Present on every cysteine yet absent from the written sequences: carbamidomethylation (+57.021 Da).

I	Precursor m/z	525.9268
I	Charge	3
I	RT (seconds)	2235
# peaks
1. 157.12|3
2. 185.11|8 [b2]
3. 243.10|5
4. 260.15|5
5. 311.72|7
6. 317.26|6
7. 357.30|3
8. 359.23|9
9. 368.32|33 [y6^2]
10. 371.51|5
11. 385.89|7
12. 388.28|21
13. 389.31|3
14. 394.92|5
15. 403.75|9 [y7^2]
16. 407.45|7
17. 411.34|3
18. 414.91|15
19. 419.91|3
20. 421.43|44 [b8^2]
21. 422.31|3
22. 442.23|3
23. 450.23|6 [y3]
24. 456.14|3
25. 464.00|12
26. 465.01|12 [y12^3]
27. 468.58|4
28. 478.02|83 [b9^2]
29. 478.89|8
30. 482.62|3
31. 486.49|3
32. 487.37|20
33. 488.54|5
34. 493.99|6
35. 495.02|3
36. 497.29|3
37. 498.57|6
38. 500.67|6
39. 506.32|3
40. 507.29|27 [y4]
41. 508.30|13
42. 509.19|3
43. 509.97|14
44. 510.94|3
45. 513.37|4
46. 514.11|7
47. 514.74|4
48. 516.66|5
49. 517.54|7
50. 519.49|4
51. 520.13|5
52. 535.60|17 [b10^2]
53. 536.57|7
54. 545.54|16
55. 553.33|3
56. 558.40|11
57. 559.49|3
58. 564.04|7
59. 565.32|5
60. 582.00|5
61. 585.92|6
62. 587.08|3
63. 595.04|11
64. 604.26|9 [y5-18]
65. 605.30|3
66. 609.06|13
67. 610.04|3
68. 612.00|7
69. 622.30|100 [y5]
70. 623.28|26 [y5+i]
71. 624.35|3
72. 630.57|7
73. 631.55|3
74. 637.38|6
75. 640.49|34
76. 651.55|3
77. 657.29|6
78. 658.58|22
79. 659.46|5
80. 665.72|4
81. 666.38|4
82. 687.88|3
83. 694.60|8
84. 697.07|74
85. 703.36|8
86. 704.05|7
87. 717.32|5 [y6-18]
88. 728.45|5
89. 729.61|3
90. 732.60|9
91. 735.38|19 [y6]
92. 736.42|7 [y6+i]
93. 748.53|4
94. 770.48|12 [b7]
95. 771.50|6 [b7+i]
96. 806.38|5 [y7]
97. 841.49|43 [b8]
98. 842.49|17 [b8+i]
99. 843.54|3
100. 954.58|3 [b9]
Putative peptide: AIHTAYLALDGCDR
Conf.: 99%
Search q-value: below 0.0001 | Precursor neutral mass: 1574.759 Da | Residues the ladder does not order: A1-I2, H3-L7, C12-R14

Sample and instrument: Taxonomy: Cutibacterium granulosum DSM 20700. The sample was digested using trypsin. The spectra come from Orbitrap Fusion Lumos, and fragmentation was by CID. Fragment m/z values are accurate only to about 0.5.